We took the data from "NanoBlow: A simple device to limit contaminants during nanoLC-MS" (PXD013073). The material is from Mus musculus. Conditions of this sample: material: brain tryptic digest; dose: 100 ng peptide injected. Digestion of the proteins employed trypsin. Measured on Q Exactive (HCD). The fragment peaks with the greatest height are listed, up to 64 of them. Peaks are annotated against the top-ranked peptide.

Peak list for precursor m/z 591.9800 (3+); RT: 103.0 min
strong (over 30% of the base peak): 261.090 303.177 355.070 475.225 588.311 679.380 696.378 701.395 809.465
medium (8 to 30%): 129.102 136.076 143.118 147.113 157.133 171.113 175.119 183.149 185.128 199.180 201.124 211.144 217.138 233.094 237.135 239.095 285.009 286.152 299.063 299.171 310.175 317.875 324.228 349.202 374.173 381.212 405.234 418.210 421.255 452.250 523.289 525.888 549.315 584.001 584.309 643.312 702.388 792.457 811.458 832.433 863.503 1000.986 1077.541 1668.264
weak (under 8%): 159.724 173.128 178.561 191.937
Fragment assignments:
m/z 143.118: internal IG-CO
m/z 171.113: internal IG
m/z 173.128: internal IS-CO
m/z 175.119: y1
m/z 183.149: internal LP-CO
m/z 201.124: internal IS
m/z 211.144: internal LP
m/z 233.094: a2
m/z 261.090: b2
m/z 286.152: y2-NH3
m/z 303.177: y2
m/z 324.228: internal LPI
m/z 374.173: b3
m/z 418.210: y3
m/z 475.225: y4
m/z 584.309: b5
m/z 588.311: y5
m/z 679.380: b6-H2O
m/z 701.395: y6
m/z 832.433: y7
m/z 1077.541: y10
Candidate peptides: {"MELPIISSAMLIGDQR": "99%"}
Chemical formula: C76H132N20O24S2 | Monoisotopic mass: 1772.9165 Da | Precursor mass error: +1.0 ppm | Matched intensity: 52% | Backbone bonds with an ion: 11 of 15 | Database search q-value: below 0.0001 | From protein: Long-chain-fatty-acid--CoA ligase ACSBG1 (Acsbg1, Q99PU5) | Residues: 586-601 | Taxon: Mus musculus | Precursor neutral mass: 1772.918 Da
Likely also present: VHIAGAFIVALGVAAAYK/3 at m/z 591.02, with y1 147.113, b2 237.135, y2 310.175, y3 381.212, b4 421.255, y4 452.250, y5 523.289, b6 549.315, b7 696.378, y8 792.457, b8 809.465, y9 863.503